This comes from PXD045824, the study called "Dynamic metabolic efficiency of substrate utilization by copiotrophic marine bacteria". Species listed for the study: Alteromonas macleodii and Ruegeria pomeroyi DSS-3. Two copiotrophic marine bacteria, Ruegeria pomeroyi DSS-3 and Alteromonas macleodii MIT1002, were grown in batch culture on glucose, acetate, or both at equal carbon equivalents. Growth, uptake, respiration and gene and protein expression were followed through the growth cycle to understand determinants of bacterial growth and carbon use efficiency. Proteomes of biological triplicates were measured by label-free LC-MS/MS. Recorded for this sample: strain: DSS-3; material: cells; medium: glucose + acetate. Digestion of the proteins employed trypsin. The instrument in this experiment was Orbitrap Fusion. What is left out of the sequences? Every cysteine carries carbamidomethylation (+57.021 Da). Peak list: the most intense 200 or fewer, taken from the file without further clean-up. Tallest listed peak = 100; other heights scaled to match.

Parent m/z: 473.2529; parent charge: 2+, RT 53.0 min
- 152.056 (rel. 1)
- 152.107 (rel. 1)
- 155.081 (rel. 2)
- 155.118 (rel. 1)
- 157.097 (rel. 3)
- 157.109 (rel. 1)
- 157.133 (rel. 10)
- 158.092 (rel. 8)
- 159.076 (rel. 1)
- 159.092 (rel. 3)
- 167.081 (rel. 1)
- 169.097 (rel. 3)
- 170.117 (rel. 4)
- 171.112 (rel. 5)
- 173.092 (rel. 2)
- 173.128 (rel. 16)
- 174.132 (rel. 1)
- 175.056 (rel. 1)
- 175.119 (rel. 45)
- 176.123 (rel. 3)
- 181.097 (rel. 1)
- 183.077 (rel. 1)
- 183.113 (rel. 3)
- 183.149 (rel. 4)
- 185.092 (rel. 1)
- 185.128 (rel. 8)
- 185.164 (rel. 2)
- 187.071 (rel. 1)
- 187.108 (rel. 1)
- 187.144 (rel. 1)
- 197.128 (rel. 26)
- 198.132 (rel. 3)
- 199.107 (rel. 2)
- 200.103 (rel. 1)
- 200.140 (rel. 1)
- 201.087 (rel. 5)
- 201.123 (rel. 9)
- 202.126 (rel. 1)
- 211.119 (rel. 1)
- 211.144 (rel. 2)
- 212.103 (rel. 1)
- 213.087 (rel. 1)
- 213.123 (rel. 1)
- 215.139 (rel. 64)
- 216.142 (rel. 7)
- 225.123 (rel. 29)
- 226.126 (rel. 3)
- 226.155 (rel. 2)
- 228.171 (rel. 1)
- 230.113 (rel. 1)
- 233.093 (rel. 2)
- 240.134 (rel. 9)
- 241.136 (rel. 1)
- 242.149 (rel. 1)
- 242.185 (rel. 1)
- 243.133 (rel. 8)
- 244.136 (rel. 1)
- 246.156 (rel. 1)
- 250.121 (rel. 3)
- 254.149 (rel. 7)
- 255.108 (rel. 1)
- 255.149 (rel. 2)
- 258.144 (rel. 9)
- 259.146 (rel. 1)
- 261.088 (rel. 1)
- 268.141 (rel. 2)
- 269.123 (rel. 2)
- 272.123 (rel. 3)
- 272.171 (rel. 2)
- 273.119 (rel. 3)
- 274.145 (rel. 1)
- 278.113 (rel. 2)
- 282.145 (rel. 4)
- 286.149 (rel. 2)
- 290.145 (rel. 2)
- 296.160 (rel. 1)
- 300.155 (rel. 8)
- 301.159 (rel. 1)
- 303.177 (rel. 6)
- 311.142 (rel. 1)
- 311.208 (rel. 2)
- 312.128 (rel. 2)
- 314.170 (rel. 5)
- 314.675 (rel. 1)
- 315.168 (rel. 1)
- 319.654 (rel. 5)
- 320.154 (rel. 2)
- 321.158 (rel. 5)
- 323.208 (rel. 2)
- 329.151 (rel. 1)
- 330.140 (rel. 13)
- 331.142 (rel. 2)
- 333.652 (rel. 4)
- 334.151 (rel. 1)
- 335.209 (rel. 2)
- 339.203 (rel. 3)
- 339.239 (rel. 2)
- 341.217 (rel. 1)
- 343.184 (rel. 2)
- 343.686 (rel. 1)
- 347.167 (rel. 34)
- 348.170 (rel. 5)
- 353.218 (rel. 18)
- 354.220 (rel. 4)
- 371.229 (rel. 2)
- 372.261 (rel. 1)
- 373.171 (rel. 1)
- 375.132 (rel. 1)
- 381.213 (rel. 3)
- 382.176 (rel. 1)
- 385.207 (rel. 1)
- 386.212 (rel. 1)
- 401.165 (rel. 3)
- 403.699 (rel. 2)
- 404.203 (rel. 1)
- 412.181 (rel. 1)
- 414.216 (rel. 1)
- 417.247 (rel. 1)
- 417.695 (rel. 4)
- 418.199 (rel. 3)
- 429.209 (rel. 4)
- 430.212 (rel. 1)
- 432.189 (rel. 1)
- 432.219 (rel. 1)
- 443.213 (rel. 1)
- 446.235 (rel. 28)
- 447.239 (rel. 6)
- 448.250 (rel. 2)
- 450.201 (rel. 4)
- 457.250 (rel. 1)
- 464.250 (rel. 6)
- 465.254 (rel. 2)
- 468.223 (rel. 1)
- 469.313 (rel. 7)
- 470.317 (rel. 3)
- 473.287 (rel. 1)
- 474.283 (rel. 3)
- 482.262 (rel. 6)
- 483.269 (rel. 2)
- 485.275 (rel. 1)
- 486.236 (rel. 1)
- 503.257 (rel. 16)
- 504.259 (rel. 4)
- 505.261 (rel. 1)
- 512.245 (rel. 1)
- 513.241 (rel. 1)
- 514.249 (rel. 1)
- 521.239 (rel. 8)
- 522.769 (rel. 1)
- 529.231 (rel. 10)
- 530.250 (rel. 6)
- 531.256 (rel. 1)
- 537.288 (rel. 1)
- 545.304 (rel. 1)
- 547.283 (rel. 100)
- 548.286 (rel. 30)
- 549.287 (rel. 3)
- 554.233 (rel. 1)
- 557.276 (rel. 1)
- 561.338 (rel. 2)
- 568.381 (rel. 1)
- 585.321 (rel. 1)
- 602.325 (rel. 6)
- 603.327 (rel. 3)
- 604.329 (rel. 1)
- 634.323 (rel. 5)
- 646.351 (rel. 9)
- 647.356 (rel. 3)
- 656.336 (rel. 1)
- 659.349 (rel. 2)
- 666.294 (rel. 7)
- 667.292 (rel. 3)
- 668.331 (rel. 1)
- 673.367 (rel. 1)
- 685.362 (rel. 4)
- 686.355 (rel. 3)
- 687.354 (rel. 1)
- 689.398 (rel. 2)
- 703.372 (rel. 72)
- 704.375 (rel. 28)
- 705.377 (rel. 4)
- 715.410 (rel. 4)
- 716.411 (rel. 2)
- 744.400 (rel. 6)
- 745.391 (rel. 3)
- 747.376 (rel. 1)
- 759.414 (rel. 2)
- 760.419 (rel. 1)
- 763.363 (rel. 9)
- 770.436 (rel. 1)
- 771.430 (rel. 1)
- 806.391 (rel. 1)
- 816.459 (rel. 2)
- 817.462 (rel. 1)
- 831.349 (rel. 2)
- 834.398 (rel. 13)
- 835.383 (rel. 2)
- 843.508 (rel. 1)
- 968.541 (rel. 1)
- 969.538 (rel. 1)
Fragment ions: int GV 157.097; y1-H2O 157.109; y1-NH3 158.092; int LG 171.112; int VT-CO 173.128; int VT-CO isotope 174.132; y1 175.119; y1 isotope 176.123; int VT-H2O 183.113; int VT 201.123; int VT isotope 202.126; a2 215.139; a2 isotope 216.142; b2-H2O 225.123; b2-H2O isotope 226.126; int GVT-H2O 240.134; int GVT-H2O isotope 241.136; b2 243.133; b2 isotope 244.136; int GVT 258.144; int GVT isotope 259.146; int VGD 272.123; y2-NH3 273.119; y5^2 274.145; b3-H2O 282.145; y2 290.145; b3 300.155; b3 isotope 301.159; y6-NH3^2 315.168; y3-NH3 330.140; y3-NH3 isotope 331.142; y7-H2O^2 343.184; y7-H2O^2 isotope 343.686; y3 347.167; y3 isotope 348.170; int LGVT 371.229; int TVGD 373.171; b4-H2O 381.213; y4-NH3 429.209; y4-NH3 isotope 430.212; y4 446.235; y4 isotope 447.239; prec-H2O^2 464.250; b5-H2O 482.262; b5-H2O isotope 483.269; y5 547.283; y5 isotope 548.286; y5 2nd isotope 549.287; y6 646.351; y6 isotope 647.356; y7-H2O 685.362; y7 703.372; y7 isotope 704.375; y7 2nd isotope 705.377; y8 816.459; y8 isotope 817.462
Possible sequences:
  ELGVTVGDR | 0.99
Chemical formula: C39H68N12O15 | Backbone bonds with an ion: 8 of 8 | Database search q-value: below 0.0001 | Precursor neutral mass: 944.491 Da | Order not shown by the fragments: none